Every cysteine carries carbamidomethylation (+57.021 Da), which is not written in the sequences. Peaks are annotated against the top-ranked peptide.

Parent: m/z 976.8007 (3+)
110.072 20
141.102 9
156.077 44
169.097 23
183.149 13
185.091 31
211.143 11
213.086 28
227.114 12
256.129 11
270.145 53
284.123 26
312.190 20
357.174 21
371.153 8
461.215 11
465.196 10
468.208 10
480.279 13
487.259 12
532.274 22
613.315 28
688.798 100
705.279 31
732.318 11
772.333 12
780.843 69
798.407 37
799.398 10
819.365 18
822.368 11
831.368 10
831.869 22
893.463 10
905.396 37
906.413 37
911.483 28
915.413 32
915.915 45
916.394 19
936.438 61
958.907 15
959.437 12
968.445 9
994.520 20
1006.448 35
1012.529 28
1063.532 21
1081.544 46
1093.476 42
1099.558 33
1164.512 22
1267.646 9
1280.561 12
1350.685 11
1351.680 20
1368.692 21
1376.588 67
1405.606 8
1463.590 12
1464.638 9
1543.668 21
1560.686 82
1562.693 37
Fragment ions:
| m/z | ion |
|---|---|
| 156.077 | y1 +H |
| 227.114 | y2 +A |
| 461.215 | y4 +SF |
| 705.279 | y6 +ED |
| 905.396 | y8 +SL |
| 1006.448 | y9 +T |
| 1093.476 | y10 +S |
| 1164.512 | y11 +A |
| 1376.588 | y13 +PD |
| 688.798 | y13++ |
| 732.318 | y14++ +S |
| 1560.686 | y15 +P |
| 780.843 | y15++ |
| 831.368 | y16++ +T |
| 915.413 | y18++ +PA |
| 211.143 | b2 +PL |
| 312.190 | b3 +T |
| 613.315 | b6 +SVD |
| 798.407 | b8 +GQ |
| 911.483 | b9 +L |
| 1012.529 | b10 +T |
| 1099.558 | b11 +S |
| 1267.646 | b13 +PA |
| 1368.692 | b14 +T |
| 822.368 | y16-H2O++ |
| 906.413 | y18-H2O++ |
| 480.279 | b5-H2O |
| 893.463 | b9-H2O |
| 994.520 | b10-H2O |
| 1081.544 | b11-H2O |
| 1350.685 | b14-H2O |
| 1351.680 | b14-NH3 |
| 183.149 | a2 |
| 141.102 | internal PA-CO |
| 169.097 | internal PA |
| 185.091 | internal SP |
| 213.086 | internal PD |
| 256.129 | internal SPA |
| 270.145 | internal PAT |
| 284.123 | internal PDA |
| 357.174 | internal TSPA |
| 371.153 | internal SPDA |
| 468.208 | internal PSPDA |
| 110.072 | imm. H |
| 915.915 | y18++ 13C |
Suggested sequence: PLTSVDGQLTSPATPSPDASTSLEDSFAH - very strong
Elemental formula: C125H194N32O49
Error: +4.4 ppm
Bond coverage: 19 of 28
Protein: E3 ubiquitin-protein ligase RNF146 (RNF146, Q9NTX7)

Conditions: Organism of origin: Homo sapiens. Tandem mass spectra were obtained by HCD.